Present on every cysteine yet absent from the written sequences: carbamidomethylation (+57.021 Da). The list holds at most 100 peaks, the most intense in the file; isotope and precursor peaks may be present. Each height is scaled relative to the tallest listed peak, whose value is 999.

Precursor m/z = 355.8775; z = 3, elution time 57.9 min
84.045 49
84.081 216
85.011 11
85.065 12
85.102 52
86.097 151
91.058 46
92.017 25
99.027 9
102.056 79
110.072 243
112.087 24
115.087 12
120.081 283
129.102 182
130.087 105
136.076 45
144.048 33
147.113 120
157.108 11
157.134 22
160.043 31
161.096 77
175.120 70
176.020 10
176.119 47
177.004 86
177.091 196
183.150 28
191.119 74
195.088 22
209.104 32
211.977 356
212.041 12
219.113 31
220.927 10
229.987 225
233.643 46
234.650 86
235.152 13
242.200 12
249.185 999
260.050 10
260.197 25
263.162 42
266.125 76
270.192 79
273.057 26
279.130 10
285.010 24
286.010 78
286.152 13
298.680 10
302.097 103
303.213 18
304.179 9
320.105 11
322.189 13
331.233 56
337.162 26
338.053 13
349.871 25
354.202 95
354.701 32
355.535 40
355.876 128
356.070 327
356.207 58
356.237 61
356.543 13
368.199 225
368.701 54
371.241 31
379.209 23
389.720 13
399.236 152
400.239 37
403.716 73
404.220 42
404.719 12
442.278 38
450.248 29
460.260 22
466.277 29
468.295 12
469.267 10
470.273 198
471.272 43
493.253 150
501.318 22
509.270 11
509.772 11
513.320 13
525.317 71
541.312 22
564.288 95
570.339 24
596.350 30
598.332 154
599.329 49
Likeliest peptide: RLEAAGHAIK
ID confidence: 99%
Close rivals: n/a
PTMs: none | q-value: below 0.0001 | Protein: chitinase (chiC, Q9I1H5)
Matched peaks: 84.045 is immonium E-H2O | 84.081 is immonium K-NH3 | 86.097 is immonium L/I | 102.056 is immonium E | 110.072 is immonium H | 112.087 is immonium R-NH3 | 129.102 is y1-H2O | 130.087 is y1-NH3 | 147.113 is y1 | 191.119 is b3-H2O++ | 234.650 is y4++ | 235.152 is y4++ isotope | 242.200 is a2 | 260.197 is y2 | 263.162 is y5++ | 266.125 is int. AGH | 270.192 is b2 | 298.680 is y6++ | 322.189 is int. HAI | 331.233 is y3 | 337.162 is int. AAGH | 349.871 is prec-H2O+++ | 355.876 is prec+++ | 368.199 is b7++ | 368.701 is b7++ isotope | 371.241 is a3 | 379.209 is int. GHAI | 389.720 is y8-H2O++ | 399.236 is b3 | 400.239 is b3 isotope | 403.716 is b8++ | 404.220 is b8++ isotope | 404.719 is b8++ 2nd isotope | 442.278 is a4 | 460.260 is b9++ | 468.295 is y4 | 470.273 is b4 | 471.272 is b4 isotope | 525.317 is y5 | 541.312 is b5 | 570.339 is a6 | 596.350 is y6 | 598.332 is b6 | 599.329 is b6 isotope

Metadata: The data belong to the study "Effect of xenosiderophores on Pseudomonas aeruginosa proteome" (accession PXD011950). Organism of origin: Pseudomonas aeruginosa PAO1. The sample: strain: PAO1; material: cell lysate; medium: iron-starvation medium. Proteolytic enzyme: trypsin. Measured on Q Exactive.